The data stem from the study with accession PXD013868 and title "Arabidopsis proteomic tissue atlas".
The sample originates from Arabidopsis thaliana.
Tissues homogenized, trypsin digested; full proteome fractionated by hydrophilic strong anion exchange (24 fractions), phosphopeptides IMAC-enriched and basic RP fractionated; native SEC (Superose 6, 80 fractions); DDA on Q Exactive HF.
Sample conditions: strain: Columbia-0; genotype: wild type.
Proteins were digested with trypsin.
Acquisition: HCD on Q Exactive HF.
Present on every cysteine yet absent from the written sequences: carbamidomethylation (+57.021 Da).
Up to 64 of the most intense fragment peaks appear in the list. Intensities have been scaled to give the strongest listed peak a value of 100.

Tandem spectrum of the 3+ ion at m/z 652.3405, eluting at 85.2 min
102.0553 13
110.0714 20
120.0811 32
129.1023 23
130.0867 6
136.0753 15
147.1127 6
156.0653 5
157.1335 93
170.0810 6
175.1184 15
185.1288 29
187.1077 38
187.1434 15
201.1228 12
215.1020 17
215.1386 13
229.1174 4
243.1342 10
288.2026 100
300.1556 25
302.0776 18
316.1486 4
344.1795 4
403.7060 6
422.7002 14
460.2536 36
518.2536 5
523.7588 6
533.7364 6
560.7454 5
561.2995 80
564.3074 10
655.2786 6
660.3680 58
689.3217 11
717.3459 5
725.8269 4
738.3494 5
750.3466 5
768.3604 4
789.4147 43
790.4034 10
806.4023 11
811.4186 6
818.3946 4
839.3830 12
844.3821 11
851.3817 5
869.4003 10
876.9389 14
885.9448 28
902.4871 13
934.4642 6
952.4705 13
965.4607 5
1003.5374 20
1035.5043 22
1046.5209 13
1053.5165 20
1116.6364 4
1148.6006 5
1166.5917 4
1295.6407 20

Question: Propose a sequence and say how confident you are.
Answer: AIDVSDHTITLEVTGDLR
Assignment confidence: 0.99

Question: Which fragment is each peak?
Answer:
* 102.06 = immonium E
* 110.07 = immonium H
* 157.13 = a2
* 175.12 = y1
* 185.13 = b2
* 187.11 = int VS
* 187.14 = int TI-CO
* 201.12 = int VT
* 215.10 = int DV
* 215.14 = int TI
* 229.12 = int ID
* 243.13 = int LE
* 288.20 = y2
* 300.16 = b3
* 344.18 = int TLE
* 460.25 = y4
* 518.25 = b10-H2O 2+
* 561.30 = y5
* 660.37 = y6
* 738.35 = b7
* 789.41 = y7
* 839.38 = b8
* 876.94 = y16-H2O 2+
* 885.94 = y16 2+
* 902.49 = y8
* 934.46 = b9-H2O
* 952.47 = b9
* 1003.54 = y9
* 1035.50 = b10-H2O
* 1053.52 = b10
* 1116.64 = y10
* 1148.60 = b11-H2O
* 1166.59 = b11
* 1295.64 = b12

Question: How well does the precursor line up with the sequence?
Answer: Calculation gives m/z 652.3409, hence an error of -0.5 ppm.

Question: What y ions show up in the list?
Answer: y1, y2, y4, y5, y6, y7, y8, y9, y10 and y16.

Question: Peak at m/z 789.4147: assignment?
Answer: m/z 789.4147 represents y7, namely the last 7 residues (EVTGDLR), charge 1+.